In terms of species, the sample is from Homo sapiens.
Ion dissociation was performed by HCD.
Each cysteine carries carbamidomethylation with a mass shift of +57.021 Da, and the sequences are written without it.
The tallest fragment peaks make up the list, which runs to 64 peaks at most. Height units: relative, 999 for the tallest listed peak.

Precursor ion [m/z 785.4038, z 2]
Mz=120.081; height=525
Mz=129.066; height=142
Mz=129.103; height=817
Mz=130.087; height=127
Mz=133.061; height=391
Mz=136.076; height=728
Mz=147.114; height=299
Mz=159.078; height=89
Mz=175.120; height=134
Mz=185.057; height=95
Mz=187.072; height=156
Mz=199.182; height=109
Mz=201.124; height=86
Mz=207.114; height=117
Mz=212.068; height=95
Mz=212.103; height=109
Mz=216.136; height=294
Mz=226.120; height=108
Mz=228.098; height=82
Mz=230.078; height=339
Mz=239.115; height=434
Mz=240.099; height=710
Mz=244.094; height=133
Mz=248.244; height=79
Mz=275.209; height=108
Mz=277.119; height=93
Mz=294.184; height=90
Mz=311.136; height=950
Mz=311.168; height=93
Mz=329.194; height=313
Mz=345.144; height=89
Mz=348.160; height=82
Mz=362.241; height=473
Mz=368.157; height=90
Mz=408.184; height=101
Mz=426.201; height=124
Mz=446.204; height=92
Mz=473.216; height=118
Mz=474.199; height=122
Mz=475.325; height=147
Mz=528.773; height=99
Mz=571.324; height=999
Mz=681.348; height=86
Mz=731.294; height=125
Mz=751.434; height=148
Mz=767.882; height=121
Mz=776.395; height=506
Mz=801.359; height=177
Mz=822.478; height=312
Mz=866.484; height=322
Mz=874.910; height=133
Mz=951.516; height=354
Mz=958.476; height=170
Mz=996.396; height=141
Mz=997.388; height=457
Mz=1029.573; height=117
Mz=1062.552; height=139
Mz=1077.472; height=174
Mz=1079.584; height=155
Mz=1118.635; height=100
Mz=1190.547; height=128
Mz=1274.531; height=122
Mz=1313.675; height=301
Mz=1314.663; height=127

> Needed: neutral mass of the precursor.
The expression (m/z − 1.00728) × 2 evaluates to 1568.793 Da.

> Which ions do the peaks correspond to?
y1 = 147.114, y2 = 275.209, y3 = 362.241, y4 = 475.325, y6 = 751.434, y7 = 822.478, y8 = 951.516, y9 = 1079.584, y11 = 1313.675, y1-H2O = 129.103, y1-NH3 = 130.087, y9-NH3 = 1062.552, b2-H2O = 239.115, b2-NH3 = 240.099, b3-NH3 = 311.136, b4-H2O = 473.216, b4-NH3 = 474.199, b6-NH3 = 731.294, b7-H2O = 801.359, b9-H2O = 1077.472, b10-H2O = 1190.547, p-H2O++ = 776.395, int IS = 201.124, int SK = 216.136, int FE = 277.119, immonium F = 120.081, immonium Y = 136.076

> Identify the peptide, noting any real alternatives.
QQAYQEAFEISKK
Confidence in the match: high
Competing matches: -

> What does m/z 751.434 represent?
Assignment for m/z 751.434: y6, i.e. the last 6 residues (FEISKK), charge 1+.

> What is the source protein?
14-3-3 protein beta/alpha (YWHAB, P31946), residues 148 to 160; it is shared, with other genes numbering 1.